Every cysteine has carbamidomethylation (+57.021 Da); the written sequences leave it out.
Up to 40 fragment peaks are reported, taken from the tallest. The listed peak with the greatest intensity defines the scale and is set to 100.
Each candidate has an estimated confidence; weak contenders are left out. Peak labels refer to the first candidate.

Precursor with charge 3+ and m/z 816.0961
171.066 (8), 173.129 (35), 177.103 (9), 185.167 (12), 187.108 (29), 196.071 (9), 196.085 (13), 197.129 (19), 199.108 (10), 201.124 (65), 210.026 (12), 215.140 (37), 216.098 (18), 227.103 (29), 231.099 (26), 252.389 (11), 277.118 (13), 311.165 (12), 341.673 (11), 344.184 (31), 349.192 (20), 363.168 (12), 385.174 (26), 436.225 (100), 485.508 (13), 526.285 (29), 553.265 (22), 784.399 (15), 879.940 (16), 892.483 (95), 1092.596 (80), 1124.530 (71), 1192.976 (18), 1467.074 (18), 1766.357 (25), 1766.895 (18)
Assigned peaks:
ion	m/z
y(3) +AMK	349.192
y(4) +S	436.225
y(8)	892.483
y(10) +SI	1092.596
b(6)-NH3	553.265
b(12)-H2O	1124.530
b(18)-H2O	1766.895
int(IS-CO)	173.129
int(SV)	187.108
int(IT-H2O)	197.129
int(TP)	199.108
int(IS)	201.124
int(IT)	215.140
int(SQ)	216.098
int(TE)	231.099
int(ITE)	344.184
int(PTGE)	385.174
Possible peptides:
  LGPSQSTPTGESVISITELISAMK | 60%
Precursor neutral mass: 2445.266 Da

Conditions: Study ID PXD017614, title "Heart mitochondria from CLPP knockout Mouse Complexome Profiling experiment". The sample originates from Mus musculus. Recorded for this sample: material: heart mitochondria; extract: digitonin, BN-PAGE gel slices. The digestion used trypsin. MS used: Q Exactive. Peaks come from MaxQuant's processed lists, in which most multiply charged fragments are given as 1+.